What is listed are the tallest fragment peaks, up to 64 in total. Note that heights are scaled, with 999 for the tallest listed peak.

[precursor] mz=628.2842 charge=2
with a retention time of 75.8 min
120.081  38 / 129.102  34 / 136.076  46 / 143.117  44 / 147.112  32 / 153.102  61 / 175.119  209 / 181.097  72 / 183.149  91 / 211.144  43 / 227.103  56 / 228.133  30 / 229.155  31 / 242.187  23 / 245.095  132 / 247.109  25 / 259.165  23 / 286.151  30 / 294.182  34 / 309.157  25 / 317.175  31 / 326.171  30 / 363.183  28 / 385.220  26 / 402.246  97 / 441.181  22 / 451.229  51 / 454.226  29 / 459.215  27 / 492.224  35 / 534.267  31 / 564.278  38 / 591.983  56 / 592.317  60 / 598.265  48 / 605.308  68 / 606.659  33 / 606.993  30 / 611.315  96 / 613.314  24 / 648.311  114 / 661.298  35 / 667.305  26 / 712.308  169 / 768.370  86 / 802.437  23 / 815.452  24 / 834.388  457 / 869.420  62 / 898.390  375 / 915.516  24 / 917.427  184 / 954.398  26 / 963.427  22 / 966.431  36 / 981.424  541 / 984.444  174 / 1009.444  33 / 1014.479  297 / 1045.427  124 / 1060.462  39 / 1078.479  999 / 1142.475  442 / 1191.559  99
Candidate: LPM(ox)WNM(ox)FER, highly likely
Modifications: oxidation on M3 and oxidation on M6 | Molecular formula: C56H82N14O15S2 | Matched intensity: 60% | Cleavages seen: 7 of 8 | Protein: Cytosol aminopeptidase (g.22071, A0A1B6F9Z0) | Location: 452-460
Labelled peaks:
175.119 y1
451.229 y3
598.265 y4
712.308 y5
898.390 y6
1045.427 y7
1142.475 y8
211.144 b2
286.151 y2-H2O
534.267 y4-CH4SO
648.311 y5-CH4SO
834.388 y6-CH4SO
441.181 y6-NH3^2
981.424 y7-CH4SO
1078.479 y8-CH4SO
294.182 b3-CH4SO
183.149 a2
120.081 imm F

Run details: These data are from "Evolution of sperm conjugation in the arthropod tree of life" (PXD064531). Experimental condition: organism: Cuerna striata; material: spermatostyles (pooled from several males); extract: SDS-PAGE gel slice, in-gel tryptic digest; fraction: gel slice 3. Protein digestion was performed with trypsin. The spectra were recorded on Orbitrap Fusion Lumos.